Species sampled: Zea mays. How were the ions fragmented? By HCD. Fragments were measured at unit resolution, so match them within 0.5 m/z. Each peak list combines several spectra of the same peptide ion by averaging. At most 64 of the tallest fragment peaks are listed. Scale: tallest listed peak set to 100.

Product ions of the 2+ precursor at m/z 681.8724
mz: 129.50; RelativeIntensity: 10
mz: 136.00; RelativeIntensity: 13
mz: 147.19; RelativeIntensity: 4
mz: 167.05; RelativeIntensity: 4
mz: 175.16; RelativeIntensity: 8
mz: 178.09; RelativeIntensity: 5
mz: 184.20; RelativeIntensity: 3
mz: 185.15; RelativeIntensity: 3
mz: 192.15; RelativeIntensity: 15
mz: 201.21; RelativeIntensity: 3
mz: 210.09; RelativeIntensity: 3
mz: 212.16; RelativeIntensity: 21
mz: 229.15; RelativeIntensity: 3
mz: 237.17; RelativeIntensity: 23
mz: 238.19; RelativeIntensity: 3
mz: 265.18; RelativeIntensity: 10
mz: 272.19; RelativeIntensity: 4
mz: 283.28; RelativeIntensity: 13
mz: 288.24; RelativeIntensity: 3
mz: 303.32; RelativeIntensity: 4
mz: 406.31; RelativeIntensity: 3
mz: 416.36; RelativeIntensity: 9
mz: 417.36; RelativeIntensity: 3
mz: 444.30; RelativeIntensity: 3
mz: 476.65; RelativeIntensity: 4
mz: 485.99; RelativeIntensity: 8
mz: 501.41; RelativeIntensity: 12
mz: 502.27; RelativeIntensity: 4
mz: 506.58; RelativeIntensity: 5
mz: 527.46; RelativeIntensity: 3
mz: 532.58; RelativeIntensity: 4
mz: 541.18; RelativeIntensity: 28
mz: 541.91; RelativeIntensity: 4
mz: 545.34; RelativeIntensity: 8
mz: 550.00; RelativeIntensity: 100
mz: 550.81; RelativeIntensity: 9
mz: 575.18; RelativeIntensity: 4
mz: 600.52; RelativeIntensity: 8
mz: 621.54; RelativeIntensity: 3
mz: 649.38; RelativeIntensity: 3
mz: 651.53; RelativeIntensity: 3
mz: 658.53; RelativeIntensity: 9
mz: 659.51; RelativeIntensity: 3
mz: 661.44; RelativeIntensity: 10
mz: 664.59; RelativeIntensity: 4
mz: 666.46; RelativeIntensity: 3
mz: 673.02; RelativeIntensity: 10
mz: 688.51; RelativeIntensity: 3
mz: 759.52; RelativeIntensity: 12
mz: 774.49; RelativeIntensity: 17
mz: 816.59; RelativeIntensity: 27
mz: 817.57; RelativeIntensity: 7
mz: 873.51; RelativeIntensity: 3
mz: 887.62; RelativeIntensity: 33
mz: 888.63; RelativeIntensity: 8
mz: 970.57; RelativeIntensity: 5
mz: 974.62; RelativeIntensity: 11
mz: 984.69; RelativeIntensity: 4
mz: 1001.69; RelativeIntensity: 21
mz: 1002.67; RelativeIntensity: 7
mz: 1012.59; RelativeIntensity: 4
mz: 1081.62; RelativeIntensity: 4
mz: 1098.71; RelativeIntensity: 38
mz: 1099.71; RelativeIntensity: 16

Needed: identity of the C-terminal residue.
K = lysine.

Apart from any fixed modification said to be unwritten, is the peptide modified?
No modifications to list.

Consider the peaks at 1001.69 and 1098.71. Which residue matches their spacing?
A gap of 97.02 fits proline (P), residue mass 97.05.

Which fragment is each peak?
y10++ 550.00
y10+ 1098.71
y8+ 887.62
y7+ 816.59
a2+ 237.17
y9+ 1001.69
y10+ isotope 1099.71
y6+ 759.52
y9++ 501.41
b2+ 265.18
precursor-H2O++ 673.02
y3+ 416.36
y5+ 658.53
y11++ 600.52
y8+ isotope 888.63
y4+ 545.34
y7+ isotope 817.57
y9+ isotope 1002.67
y1+ 147.19
y10-NH3+ 1081.62
y2+ 303.32
y9-NH3+ 984.69
y4-H2O+ 527.46
y5+ isotope 659.51
y8++ 444.30
y3+ isotope 417.36
b7-NH3+ 688.51

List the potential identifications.
YTPNAGTLELRK (99%)

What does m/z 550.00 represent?
mz=550.00; ion=y10++; description=the last 10 residues (PNAGTLELRK), charge 2+

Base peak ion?
Identity of m/z 550.00: y10++ - the last 10 residues (PNAGTLELRK), charge 2+.

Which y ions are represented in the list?
y1, y2, y3, y4, y5, y6, y7, y8, y9, y10 and y11.